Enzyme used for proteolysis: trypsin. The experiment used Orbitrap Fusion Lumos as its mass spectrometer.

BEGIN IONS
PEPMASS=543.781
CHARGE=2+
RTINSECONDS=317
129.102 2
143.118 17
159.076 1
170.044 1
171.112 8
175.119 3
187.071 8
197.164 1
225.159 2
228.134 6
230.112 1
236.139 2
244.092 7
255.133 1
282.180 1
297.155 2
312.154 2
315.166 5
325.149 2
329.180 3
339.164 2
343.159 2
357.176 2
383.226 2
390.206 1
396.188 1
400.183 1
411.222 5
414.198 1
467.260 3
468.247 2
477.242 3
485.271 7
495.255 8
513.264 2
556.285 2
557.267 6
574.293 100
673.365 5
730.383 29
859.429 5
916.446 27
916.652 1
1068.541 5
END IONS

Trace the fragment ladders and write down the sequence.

For the precursor at m/z 543.781 in charge state 2+, the neutral mass is 1085.547 Da.

The y series goes from the C-terminus, and its starting value is water plus a proton (19.018):
y1 175.119: +156.101 = R
y3 390.206: +215.087 = possibly N + T, or Q + S
y4 477.242: +87.036 = S
y5 574.293: +97.051 = P
y6 673.365: +99.072 = V
y7 730.383: +57.018 = G
y8 859.429: +129.046 = E
y9 916.446: +57.017 = G
Mass difference, last y ion to MH+: 170.11 = possibly A + V, or G + L/I

b series read N-terminus first; origin at a proton (1.007):
b2 171.112: +170.105 = possibly A + V, or G + L/I
b3 228.134: +57.022 = G
b4 357.176: +129.042 = E
b5 414.198: +57.022 = G
b6 513.264: +99.066 = V

Together the steps give (170.105 Da)GEGVPS(215.087 Da)R, with each open stretch written as its mass.

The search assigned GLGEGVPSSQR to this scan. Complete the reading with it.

170.105 Da is GL, whose residues add up to 170.106.
215.087 Da is SQ, whose residues add up to 215.091.
Calculated mass 1085.547 Da; observed 1085.547 Da.

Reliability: confident
Fragment assignments:
mz,ion
574.293,y5
730.383,y7
916.446,y9
143.118,a2
495.255,b6-H2O
187.071,internal GE
171.112,b2
485.271,a6
244.092,internal GEG
557.267,y5-NH3
228.134,b3
859.429,y8
673.365,y6
477.242,y4
175.119,y1
329.180,a4
556.285,y5-H2O
513.264,b6
343.159,internal GEGV
357.176,b4
339.164,b4-H2O
414.198,b5
400.183,internal PSSQ
159.076,internal GE-CO
396.188,b5-H2O
390.206,y3